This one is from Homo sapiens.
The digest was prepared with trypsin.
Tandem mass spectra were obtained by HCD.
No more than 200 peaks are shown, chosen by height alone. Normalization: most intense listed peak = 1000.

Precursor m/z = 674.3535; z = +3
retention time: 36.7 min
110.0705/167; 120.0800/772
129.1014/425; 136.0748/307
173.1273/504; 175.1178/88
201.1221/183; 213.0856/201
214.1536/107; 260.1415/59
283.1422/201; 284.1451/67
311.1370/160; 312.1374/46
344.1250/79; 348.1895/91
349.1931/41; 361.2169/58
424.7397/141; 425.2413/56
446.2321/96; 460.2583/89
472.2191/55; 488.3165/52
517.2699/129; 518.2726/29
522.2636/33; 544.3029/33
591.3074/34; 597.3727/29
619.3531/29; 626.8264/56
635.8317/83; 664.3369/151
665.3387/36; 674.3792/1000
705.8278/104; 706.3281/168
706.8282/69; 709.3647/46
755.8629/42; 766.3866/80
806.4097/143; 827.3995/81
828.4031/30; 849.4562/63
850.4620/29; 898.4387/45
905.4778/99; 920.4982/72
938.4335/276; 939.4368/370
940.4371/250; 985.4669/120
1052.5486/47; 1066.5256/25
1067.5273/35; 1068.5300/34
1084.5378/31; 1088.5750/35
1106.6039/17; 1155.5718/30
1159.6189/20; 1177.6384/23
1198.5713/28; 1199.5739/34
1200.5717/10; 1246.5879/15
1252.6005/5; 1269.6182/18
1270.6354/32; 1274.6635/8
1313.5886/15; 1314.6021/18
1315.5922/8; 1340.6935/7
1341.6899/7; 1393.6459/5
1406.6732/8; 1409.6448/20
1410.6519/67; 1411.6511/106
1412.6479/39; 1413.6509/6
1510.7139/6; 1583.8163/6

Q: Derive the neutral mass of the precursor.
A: Using (m/z − 1.00728) × 3, the mass is 2020.039 Da.

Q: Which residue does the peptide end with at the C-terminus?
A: K, lysine.

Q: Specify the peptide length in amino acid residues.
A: 18 residues.

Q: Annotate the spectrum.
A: y4+ at 446.2321; y5+ at 517.2699; y6+ at 664.3369; y7+ at 827.3995; y8+ at 898.4387; y9+ at 985.4669; y10+ at 1084.5378; y11+ at 1155.5718; y12+ at 1269.6182; y13+ at 1406.6732; y1-H2O+ at 129.1014; y10-H2O+ at 1066.5256; b5-H2O+ at 597.3727; b7-NH3+ at 849.4562; b7-H2O++ at 424.7397; b8-NH3+ at 920.4982; b8-H2O++ at 460.2583; b11-NH3+ at 1177.6384; b12-NH3+ at 1340.6935; a2+ at 214.1536; immonium H at 110.0705; immonium F at 120.0800; immonium Y at 136.0748; b7-H2O++ iso1 at 425.2413; y5+ iso1 at 518.2726; y6+ iso1 at 665.3387; y7+ iso1 at 828.4031; b7-NH3+ iso1 at 850.4620; b12-NH3+ iso1 at 1341.6899

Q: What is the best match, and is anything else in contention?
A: QLLLFHNAVSAYFAGNQK
Match confidence: 99%

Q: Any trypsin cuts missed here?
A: Count: 0.

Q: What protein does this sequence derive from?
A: Arfaptin-2 (ARFIP2, P53365), residues 297 to 314.